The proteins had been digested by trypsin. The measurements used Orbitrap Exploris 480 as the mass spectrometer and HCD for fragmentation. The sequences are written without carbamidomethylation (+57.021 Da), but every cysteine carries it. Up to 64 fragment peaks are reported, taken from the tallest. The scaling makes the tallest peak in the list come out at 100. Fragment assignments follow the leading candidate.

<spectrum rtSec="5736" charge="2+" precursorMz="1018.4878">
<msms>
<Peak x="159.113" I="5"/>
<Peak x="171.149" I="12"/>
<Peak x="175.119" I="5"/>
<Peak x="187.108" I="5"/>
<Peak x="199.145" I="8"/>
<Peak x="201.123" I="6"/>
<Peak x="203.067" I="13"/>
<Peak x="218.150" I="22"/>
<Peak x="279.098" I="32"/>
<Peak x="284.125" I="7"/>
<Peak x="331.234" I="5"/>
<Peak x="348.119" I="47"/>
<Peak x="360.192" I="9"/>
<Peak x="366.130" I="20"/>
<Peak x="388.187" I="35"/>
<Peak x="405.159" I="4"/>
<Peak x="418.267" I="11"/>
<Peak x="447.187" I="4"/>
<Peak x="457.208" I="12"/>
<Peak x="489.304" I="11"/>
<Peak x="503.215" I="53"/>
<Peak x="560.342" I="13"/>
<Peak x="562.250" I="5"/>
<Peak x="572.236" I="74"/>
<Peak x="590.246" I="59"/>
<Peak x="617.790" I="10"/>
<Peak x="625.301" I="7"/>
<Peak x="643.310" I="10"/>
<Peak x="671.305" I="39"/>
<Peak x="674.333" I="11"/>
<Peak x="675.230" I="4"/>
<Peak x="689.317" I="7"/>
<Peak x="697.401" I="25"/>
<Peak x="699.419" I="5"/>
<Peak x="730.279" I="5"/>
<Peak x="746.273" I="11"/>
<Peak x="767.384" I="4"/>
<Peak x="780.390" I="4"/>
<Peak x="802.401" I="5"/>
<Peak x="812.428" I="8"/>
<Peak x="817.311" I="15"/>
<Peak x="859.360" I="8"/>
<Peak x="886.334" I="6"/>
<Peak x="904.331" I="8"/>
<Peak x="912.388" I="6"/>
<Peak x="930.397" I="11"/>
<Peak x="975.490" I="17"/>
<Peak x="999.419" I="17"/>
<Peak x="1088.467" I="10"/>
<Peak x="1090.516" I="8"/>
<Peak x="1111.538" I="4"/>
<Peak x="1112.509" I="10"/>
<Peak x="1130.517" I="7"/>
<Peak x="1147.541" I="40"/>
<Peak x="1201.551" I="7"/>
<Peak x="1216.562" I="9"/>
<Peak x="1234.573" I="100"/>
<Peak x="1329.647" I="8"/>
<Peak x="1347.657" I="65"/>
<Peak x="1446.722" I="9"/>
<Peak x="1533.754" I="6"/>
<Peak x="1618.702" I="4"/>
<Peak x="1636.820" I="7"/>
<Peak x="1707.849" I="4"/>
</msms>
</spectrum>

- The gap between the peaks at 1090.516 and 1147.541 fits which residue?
  Subtraction gives 57.025, which matches the residue mass of glycine (G) (57.021).

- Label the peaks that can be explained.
  int SV-CO = 159.11, int SV = 187.11, y2-NH3 = 201.12, int DS = 203.07, y2 = 218.15, int YD = 279.10, y3 = 331.23, int YDS-H2O = 348.12, a3 = 360.19, int YDS = 366.13, b3 = 388.19, y4 = 418.27, y5 = 489.30, b4 = 503.22, y6 = 560.34, a5 = 562.25, b5-H2O = 572.24, b5 = 590.25, y12²⁺ = 617.79, b6-H2O = 671.31, y13²⁺ = 674.33, b6 = 689.32, y7 = 697.40, y15²⁺ = 767.38, b7 = 802.40, y8 = 812.43, y9 = 975.49, y10 = 1090.52, y11-NH3 = 1130.52, y11 = 1147.54, y12-H2O = 1216.56, y12 = 1234.57, y13-H2O = 1329.65, y13 = 1347.66, y14 = 1446.72, y15 = 1533.75, b15 = 1618.70

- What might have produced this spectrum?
  (pyro)-QLYDSVISGDYDHAASIAK
Confidence in the match: high, 99%
Other possibilities: none close

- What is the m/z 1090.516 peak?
  For m/z 1090.516, the assignment is y10: the last 10 residues (DYDHAASIAK), charge 1+.